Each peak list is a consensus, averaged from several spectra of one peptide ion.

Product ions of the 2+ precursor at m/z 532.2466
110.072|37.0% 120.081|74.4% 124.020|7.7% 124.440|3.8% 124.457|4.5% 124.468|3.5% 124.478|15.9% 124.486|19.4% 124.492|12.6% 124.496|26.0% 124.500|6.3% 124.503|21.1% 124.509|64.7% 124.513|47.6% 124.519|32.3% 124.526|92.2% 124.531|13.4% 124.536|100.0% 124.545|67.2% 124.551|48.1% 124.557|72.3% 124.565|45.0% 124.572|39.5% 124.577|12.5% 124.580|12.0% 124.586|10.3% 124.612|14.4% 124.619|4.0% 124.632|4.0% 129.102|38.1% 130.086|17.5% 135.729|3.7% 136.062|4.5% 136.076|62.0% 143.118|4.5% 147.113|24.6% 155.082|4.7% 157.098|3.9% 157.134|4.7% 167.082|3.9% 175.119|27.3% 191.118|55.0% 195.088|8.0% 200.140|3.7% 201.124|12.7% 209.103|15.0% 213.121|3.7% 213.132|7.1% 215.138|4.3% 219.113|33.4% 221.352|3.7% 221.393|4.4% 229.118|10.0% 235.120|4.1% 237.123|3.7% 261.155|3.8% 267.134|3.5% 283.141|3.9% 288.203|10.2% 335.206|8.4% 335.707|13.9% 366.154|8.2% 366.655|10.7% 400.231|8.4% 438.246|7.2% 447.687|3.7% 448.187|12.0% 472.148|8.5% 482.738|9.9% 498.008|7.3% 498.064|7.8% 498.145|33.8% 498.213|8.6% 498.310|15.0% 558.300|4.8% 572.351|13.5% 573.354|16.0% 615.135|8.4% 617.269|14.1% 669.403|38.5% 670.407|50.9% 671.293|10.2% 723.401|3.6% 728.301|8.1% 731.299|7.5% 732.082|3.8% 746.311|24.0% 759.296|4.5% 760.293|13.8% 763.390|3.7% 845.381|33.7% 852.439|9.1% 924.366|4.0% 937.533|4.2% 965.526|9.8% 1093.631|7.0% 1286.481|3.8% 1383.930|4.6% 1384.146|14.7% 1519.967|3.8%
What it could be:
- AFVEY(ph)LNK: 99%
Modified residues: phosphorylation on Y5
Molecular formula: C47H71N10O16P
Theoretical neutral mass: 1062.4787 Da
Matched intensity: 22%
Taxon: Escherichia coli
Fragment assignments: 120.081 (imm F); 129.102 (y1-H2O); 130.086 (y1-NH3); 136.076 (imm Y); 147.113 (y1); 191.118 (a2); 219.113 (b2); 261.155 (y2); 617.269 (y4); 728.301 (y5-H2O); 746.311 (y5); 845.381 (y6)

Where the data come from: Taxon: Escherichia coli. Method used for fragmentation: HCD.